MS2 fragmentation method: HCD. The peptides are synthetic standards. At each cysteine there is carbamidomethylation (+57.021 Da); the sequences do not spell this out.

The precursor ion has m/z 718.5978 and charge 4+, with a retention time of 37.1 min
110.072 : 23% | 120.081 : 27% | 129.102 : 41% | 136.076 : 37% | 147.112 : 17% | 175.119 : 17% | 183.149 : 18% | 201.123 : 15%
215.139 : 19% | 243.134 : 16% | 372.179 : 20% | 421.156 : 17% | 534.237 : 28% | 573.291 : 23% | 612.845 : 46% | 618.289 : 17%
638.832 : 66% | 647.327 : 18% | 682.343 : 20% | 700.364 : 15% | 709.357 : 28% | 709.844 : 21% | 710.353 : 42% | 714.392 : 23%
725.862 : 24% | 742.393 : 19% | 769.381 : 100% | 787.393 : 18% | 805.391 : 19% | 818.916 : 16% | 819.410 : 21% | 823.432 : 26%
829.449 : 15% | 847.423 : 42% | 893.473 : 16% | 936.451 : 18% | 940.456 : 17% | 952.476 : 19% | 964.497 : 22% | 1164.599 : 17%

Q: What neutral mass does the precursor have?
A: The m/z less the proton mass (1.00728), all multiplied by 4, is 2870.362 Da.

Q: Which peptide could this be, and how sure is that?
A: CPYIIGTMNQGVSSSPNLELHHNFR
ID confidence: secure, 99%

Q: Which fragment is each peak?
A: y1 175.119, y4 573.291, y5 710.353, y6 823.432, y7 952.476, y10²⁺ 638.832, y11²⁺ 682.343, y12²⁺ 725.862, y13²⁺ 769.381, y14²⁺ 818.916, y15²⁺ 847.423, b3 421.156, b4 534.237, b5 647.327, b7 805.391, b7-H2O 787.393, internal LE-CO 215.139, internal LE 243.134, imm H 110.072, imm F 120.081, imm Y 136.076

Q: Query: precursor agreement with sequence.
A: The calculated m/z equals 718.5971; accordingly, the error equals +1.0 ppm.

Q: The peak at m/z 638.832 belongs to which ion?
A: That peak, m/z 638.832, is y10²⁺: the last 10 residues (PNLELHHNFR), charge 2+.